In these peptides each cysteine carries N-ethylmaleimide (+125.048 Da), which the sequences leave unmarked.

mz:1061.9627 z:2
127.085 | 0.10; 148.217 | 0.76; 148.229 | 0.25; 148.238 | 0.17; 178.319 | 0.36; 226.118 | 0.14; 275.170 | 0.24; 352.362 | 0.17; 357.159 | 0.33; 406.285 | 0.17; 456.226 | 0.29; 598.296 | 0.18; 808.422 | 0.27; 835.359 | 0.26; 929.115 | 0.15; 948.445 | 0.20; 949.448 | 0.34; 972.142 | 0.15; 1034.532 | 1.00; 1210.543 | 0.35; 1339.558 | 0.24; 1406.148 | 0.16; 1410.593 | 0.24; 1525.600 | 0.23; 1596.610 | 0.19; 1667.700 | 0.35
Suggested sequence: GPMAVAADAEGDDDGFETVGAK
Confidence: fairly confident
PTMs: none | Chemical formula: C88H135N23O36S | Theoretical neutral mass: 2121.9161 Da | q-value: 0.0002 | Taxon: Rhodotorula toruloides | Precursor neutral mass: 2121.911 Da | Order taken from the database: G1-A4, E10-D14, G15-V19, G20-K22
Marked peaks: {"a2": 127.085, "y3": 275.170, "b4": 357.159, "b5": 456.226, "b7": 598.296, "y8": 808.422, "y13": 1339.558, "y14": 1410.593, "y15": 1525.600, "y17": 1667.700}

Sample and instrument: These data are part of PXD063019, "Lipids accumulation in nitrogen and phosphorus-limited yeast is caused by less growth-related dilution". Species in the dataset: Yarrowia lipolytica and Rhodotorula toruloides. Conditions of this sample: strain: IFO0880; material: cells; method: label-free data-dependent acquisition, Orbitrap Fusion Lumos. The proteins had been digested by trypsin. Spectra were acquired by HCD fragmentation.